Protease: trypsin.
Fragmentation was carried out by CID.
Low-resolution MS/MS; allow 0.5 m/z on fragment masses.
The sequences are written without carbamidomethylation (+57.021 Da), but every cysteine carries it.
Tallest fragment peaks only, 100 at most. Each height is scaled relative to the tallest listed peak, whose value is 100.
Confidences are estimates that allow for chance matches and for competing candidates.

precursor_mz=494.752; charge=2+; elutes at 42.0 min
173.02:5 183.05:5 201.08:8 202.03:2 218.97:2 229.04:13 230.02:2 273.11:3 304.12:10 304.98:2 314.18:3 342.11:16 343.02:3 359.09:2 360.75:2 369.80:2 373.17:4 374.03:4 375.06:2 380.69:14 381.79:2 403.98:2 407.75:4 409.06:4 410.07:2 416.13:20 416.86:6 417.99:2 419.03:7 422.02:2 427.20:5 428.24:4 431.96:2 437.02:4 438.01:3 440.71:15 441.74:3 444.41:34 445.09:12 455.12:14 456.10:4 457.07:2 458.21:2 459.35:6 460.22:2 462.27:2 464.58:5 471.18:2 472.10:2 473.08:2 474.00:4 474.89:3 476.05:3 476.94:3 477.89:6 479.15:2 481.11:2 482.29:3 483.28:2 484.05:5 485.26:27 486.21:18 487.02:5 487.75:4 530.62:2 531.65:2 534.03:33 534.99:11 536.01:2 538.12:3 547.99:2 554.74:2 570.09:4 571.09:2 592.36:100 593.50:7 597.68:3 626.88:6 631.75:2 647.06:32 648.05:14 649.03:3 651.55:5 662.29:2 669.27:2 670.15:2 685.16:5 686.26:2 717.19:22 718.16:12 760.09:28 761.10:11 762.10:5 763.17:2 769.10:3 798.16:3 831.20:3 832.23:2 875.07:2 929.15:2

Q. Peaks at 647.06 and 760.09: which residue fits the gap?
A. Gap 113.03: leucine or isoleucine (L/I), residue mass 113.08.

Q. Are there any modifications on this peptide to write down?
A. Nope.

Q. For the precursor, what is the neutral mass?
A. Computed: 987.489 Da. Method: (m/z − 1.00728) × 2.

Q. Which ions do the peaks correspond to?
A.
304.12 → y2 +ER
419.03 → y3 +D
534.03 → y4 +D
647.06 → y5 +L
760.09 → y6 +I
380.69 → y6(2+)
229.04 → b2 +LD
342.11 → b3 +I
455.12 → b4 +L
570.09 → b5 +D
685.16 → b6 +D
201.08 → a2
314.18 → a3
456.10 → b4 isotope
534.99 → y4 isotope
648.05 → y5 isotope
686.26 → b6 isotope
761.10 → y6 isotope

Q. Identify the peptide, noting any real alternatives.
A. LDILDDER, very high, 99%

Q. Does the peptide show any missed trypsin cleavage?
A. Missed cleavages: none.

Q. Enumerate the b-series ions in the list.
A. b2, b3, b4, b5 and b6.

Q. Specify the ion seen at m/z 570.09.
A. Peak m/z 570.09 -> b5: the first 5 residues (LDILD), charge 1+.

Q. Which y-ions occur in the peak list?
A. y2, y3, y4, y5 and y6.